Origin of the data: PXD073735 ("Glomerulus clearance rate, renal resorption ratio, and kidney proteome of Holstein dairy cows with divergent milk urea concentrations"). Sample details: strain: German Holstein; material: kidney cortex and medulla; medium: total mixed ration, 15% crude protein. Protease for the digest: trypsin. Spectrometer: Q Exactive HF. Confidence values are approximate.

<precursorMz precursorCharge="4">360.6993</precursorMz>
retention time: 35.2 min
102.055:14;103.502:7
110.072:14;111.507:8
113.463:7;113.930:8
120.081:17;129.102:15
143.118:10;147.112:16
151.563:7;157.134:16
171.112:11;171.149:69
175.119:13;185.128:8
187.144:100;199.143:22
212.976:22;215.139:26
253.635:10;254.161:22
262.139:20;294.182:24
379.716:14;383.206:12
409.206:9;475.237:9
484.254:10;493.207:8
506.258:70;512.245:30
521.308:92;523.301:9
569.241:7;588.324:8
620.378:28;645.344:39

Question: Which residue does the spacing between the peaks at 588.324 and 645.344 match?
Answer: The residue matching the gap of 57.020 is glycine (G), residue mass 57.021.

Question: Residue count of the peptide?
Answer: Length: 12 residues.

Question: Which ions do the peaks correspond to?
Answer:
m/z 175.119: y1
m/z 475.237: y3
m/z 588.324: y4
m/z 645.344: y5
m/z 379.716: y6++
m/z 254.161: b2
m/z 383.206: b3
m/z 512.245: b4
m/z 102.055: Imm-E
m/z 110.072: Imm-H

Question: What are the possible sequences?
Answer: RPEEVALGLYHR, confident, 99%

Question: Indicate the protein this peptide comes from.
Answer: Mitochondrial potassium channel (CCDC51, Q5E9Q3), residues 43 to 54.

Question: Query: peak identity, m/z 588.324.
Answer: m/z 588.324, ion y4, the last 4 residues (LYHR), charge 1+.

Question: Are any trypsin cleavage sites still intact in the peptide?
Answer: It has none.

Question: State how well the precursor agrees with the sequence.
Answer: Theory gives m/z 360.6993; the error is then 0.0 ppm.